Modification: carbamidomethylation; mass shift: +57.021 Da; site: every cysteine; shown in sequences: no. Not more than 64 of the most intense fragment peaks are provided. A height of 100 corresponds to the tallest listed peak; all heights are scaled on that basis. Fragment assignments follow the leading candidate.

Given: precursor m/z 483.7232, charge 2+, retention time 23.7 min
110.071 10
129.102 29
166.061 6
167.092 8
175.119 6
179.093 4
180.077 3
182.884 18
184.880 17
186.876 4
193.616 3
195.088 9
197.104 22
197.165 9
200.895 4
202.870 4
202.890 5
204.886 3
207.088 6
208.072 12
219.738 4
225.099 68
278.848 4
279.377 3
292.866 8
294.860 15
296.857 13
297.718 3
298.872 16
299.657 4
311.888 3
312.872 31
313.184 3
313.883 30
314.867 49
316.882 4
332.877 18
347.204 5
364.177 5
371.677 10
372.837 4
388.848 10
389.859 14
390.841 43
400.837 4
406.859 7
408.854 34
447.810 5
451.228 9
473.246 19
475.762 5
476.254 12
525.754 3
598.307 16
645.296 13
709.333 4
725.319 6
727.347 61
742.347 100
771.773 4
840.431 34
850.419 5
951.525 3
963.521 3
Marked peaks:
- 175.12: y1 +R
- 473.25: y4 +NSP
- 645.30: y6 +GD
- 742.35: y7 +P
- 371.68: y7++
- 225.10: b2 +SH
- 725.32: y7-NH3
- 207.09: b2-H2O
- 197.10: a2
- 110.07: imm H
Proposed sequence: SHPGDNSPR
Assignment confidence: 0.95
Not ruled out: n/a
PTMs: none | Molecular formula: C38H59N15O15 | Theoretical neutral mass: 965.4315 Da | Mass error: +0.4 ppm | Explained intensity: 29% | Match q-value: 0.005 | From protein: UPF0297 protein GQ588_06675 (GQ588_06675, A0A857DIP1) | Protein positions: 12-20 | Observed mass: 965.432 Da | Residues the ladder does not order: S1-H2, G4-D5, N6-P8

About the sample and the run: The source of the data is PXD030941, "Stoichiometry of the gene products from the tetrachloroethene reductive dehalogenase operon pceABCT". Source organism: Dehalobacter restrictus. Digested with trypsin. The mass spectrometer used was Orbitrap Exploris 480, with HCD as the fragmentation method.